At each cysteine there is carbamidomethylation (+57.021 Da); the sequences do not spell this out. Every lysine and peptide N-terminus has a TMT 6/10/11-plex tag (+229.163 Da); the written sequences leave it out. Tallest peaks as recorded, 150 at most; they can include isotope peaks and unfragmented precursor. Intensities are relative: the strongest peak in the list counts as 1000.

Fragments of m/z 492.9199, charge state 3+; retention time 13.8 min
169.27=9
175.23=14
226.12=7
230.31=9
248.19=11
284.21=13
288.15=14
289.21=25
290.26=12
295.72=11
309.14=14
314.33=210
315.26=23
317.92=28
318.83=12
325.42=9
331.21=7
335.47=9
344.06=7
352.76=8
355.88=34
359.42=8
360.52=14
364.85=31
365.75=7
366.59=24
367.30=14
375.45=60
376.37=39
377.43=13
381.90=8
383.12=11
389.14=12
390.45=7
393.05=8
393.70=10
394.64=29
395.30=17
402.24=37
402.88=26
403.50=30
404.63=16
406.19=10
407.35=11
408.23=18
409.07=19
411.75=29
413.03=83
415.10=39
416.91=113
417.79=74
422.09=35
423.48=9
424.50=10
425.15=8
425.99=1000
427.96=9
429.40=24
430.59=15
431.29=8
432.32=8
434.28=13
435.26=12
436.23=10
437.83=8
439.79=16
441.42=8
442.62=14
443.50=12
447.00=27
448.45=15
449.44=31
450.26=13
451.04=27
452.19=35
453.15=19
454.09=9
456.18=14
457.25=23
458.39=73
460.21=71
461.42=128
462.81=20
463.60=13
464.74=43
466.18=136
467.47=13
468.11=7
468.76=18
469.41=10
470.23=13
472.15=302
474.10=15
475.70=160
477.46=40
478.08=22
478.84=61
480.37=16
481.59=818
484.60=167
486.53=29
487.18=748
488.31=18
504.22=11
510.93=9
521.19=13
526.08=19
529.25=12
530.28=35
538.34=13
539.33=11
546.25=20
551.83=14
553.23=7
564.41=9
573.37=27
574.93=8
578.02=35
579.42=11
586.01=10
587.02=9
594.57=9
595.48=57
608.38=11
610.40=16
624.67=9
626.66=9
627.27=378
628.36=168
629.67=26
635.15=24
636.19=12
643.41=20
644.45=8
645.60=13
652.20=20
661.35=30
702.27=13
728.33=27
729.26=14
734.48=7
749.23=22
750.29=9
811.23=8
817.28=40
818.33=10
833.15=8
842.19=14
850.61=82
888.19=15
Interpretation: GM(+15.99)SNNTPQLNR
Estimated confidence: confident, 99%
Chemical formula: C56[13C]4H102N19[15N]O21S | Monoisotopic mass: 1475.7354 Da | Mass error: +1.7 ppm | Share of listed intensity explained: 43% | Bonds covered: 6 of 10 | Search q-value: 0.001 | From protein: CCR4-NOT transcription complex subunit 2 (CNOT2, Q9NZN8) | Residues: 88-98 | Organism: Homo sapiens
Peaks accounted for: 289.21 (y2), 402.24 (y3), 530.28 (y4), 627.27 (y5), 314.33 (y5²⁺), 728.33 (y6), 364.85 (y6²⁺), 478.84 (y8²⁺), 749.23 (b5), 850.61 (b6), 425.99 (b6²⁺), 416.91 (b6-H2O²⁺), 413.03 (y7-H2O²⁺ or y7-NH3²⁺), 487.18 (prec-H2O³⁺), 628.36 (y5 iso1), 729.26 (y6 iso1), 750.29 (b5 iso1)

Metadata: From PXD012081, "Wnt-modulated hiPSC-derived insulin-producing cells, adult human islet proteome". The sample derives from Homo sapiens. enzyme=trypsin. Data were collected with CID fragmentation on Orbitrap Fusion. Fragment tolerance: 0.5 m/z.